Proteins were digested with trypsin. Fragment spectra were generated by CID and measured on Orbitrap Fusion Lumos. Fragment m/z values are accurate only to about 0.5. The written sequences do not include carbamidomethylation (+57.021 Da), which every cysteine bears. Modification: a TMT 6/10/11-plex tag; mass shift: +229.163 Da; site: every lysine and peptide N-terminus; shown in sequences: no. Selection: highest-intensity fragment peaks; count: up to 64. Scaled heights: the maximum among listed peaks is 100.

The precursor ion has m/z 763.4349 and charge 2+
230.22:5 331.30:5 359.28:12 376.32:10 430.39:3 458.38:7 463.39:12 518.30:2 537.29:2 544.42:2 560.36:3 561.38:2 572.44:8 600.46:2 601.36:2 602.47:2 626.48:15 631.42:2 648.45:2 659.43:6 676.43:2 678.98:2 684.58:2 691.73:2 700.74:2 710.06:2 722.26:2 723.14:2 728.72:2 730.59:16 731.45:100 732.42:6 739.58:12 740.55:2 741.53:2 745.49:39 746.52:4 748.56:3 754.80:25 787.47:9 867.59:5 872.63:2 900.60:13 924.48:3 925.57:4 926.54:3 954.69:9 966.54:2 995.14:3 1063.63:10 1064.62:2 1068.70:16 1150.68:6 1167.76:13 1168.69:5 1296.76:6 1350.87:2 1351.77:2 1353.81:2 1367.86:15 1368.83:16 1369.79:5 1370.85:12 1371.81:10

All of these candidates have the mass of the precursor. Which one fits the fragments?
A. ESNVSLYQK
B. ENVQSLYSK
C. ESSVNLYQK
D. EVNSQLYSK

Option: D; peptide: EVNSQLYSK. Matched ions (b and y): 9 for A, 13 for B, 5 for C and 16 for D.

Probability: 99%
Ion assignments: 331.30 = a1, 359.28 = b1, 376.32 = y1, 430.39 = a2, 458.38 = b2, 463.39 = y2, 544.42 = a3, 572.44 = b3, 626.48 = y3, 659.43 = b4, 739.58 = y4, 740.55 = y4 iso1, 754.80 = precursor-H2O++, 787.47 = b5, 867.59 = y5, 900.60 = b6, 954.69 = y6, 1063.63 = b7, 1064.62 = b7 iso1, 1068.70 = y7, 1167.76 = y8, 1168.69 = y8 iso1